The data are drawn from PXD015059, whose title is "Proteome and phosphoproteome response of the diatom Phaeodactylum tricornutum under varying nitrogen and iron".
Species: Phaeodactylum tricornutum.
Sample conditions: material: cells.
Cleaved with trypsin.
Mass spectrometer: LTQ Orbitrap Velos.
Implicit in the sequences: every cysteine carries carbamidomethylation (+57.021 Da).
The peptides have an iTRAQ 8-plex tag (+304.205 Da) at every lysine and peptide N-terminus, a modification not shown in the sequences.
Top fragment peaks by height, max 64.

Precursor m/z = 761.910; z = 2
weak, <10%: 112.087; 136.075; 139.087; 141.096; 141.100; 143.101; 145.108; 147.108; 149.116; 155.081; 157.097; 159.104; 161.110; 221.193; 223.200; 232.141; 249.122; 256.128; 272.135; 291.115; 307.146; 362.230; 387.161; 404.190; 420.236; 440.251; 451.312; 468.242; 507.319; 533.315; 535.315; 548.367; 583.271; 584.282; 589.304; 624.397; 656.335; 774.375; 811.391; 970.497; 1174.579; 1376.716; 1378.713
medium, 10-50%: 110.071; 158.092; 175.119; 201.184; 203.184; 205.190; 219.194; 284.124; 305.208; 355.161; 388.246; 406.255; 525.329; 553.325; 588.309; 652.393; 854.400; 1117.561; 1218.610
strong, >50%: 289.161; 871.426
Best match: TFVPGEALDGGR
How sure: confident
Also possible: none in contention
Modifications: only the fixed ones
Monoisotopic mass: 1521.8094 Da
Share of listed intensity explained: 56%
Bonds covered: 9 of 11
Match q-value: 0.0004
Residues whose order the peaks leave open: G5-E6, A7-L8
Fragment assignments:
mz,ion
175.119,y1
232.141,y2
289.161,y3
404.190,y4
588.309,y6
774.375,y8
871.426,y9
970.497,y10
1117.561,y11
406.255,b1
553.325,b2
652.393,b3
158.092,y1-NH3
272.135,y3-NH3
387.161,y4-NH3
854.400,y9-NH3
535.315,b2-H2O
525.329,a2
624.397,a3
155.081,int. PG
284.124,int. PGE
355.161,int. PGEA
468.242,int. PGEAL
583.271,int. PGEALD
112.087,imm. R-NH3